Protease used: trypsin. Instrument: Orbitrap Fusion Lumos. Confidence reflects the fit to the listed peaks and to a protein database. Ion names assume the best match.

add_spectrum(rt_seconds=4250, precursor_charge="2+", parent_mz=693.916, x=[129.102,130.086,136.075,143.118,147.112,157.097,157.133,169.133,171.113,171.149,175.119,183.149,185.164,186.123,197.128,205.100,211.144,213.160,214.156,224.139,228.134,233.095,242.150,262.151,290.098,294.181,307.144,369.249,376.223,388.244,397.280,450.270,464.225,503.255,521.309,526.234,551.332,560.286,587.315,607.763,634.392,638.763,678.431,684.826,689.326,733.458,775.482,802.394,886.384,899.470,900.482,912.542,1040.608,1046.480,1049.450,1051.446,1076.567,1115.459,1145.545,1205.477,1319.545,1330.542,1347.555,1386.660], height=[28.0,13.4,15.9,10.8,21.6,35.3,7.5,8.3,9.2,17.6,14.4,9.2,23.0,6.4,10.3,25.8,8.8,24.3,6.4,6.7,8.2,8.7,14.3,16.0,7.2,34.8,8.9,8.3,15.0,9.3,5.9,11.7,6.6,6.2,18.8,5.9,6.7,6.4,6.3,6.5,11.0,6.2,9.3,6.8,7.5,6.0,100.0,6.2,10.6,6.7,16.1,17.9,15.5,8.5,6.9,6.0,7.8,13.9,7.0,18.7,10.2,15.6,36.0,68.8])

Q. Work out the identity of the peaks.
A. 136.075 [imm(Y)], 175.119 [y1], 185.164 [a2], 213.160 [b2], 294.181 [int PPV], 376.223 [b3], 388.244 [y7^2+], 678.431 [y6], 775.482 [y7], 912.542 [y8]

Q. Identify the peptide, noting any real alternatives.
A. IVYVHPPVPIPR, probability 99%

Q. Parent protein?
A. Uncharacterized protein (g.1235, A0A1B6H1B5, Cuerna arida), residues 8 to 19.